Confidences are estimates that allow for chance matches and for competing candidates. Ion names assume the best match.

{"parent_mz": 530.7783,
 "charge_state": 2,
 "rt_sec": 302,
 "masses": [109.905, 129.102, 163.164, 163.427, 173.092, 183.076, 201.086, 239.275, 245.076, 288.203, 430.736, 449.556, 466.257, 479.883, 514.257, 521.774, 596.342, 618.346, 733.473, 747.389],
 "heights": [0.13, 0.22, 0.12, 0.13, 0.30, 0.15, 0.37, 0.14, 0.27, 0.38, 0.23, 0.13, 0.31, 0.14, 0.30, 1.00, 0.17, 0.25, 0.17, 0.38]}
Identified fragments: y5+ = 618.346, y6+ +E = 747.389, y7++ +I = 430.736, y8++ +A = 466.257, b2+ +EA = 201.086, y2-H2O+ = 245.076, b2-H2O+ = 183.076, a2+ = 173.092, prec-H2O++ = 521.774
Sequence: EAIEKKVED
Est. probability: 0.99
Also possible: none close
PTMs: none | Elemental formula: C45H77N11O18 | Calculated mass: 1059.5448 Da | Share of listed intensity explained: 62% | Source protein: UDP-N-acetylglucosamine 1-carboxyvinyltransferase (murA, A0A4P9CA44) | Location: 417-425 | Organism: Eubacterium maltosivorans | Precursor neutral mass: 1059.542 Da

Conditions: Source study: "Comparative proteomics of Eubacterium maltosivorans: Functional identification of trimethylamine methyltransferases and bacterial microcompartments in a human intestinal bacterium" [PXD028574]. Sample source (organism): Eubacterium maltosivorans. Sample details: material: cells; medium: basal medium with 2.5 g/L peptone and 2.5 g/L yeast extract; time: late exponential phase. The peptides come from proteins digested with trypsin. Fragmentation was carried out by HCD, with Orbitrap Exploris 480 as the instrument.